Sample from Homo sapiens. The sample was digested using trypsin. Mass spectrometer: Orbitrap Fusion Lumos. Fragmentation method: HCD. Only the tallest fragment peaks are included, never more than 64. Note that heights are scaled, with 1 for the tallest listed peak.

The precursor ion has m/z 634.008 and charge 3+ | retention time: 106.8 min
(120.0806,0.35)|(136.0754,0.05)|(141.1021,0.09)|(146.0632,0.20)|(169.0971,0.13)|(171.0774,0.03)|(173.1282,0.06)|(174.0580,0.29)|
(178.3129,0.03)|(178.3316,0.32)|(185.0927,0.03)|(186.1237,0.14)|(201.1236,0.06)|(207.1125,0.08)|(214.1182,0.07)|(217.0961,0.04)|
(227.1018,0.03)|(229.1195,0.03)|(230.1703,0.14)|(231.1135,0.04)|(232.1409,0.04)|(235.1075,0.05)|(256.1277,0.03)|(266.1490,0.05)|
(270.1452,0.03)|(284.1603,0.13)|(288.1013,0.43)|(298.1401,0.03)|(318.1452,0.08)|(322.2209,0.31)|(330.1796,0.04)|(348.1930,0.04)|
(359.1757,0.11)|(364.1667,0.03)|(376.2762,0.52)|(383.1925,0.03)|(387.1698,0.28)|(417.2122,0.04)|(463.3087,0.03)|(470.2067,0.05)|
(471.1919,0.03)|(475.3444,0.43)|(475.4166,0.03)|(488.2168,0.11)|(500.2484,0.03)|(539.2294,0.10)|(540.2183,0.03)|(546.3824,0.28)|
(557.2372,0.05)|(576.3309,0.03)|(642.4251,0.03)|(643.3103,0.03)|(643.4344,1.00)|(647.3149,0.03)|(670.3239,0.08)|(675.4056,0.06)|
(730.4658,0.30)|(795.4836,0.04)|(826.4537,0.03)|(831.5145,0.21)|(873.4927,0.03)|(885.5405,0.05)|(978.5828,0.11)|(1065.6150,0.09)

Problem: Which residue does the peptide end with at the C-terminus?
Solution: Lysine, written K.

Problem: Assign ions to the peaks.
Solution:
- imm. F, 120.0806
- internal-PA-CO, 141.1021
- a1, 146.0632
- internal-PA, 169.0971
- internal-VT-CO, 173.1282
- b1, 174.0580
- internal-SP, 185.0927
- internal-NV-CO, 186.1237
- internal-VT, 201.1236
- internal-FS-CO, 207.1125
- internal-NV, 214.1182
- internal-FS-H2O, 217.0961
- tag ion, 230.1703
- internal-FS, 235.1075
- internal-SPA, 256.1277
- b2, 288.1013
- y4(2+), 322.2209
- internal-SLF-H2O, 330.1796
- internal-SLF, 348.1930
- a3, 359.1757
- y1, 376.2762
- b3, 387.1698
- b4-H2O, 470.2067
- b4-NH3, 471.1919
- y2, 475.3444
- b4, 488.2168
- y3, 546.3824
- b5-H2O, 557.2372
- y4, 643.4344
- b6-H2O, 670.3239
- y5, 730.4658
- y6, 831.5145
- y7, 978.5828
- y8, 1065.6150

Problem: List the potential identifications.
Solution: [+42.0106]-MNVTSLFSFTSPAVK[+229.1629]
Confidence: 99%
Not ruled out: nothing close

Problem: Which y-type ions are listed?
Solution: y1, y2, y3, y4, y5, y6, y7 and y8.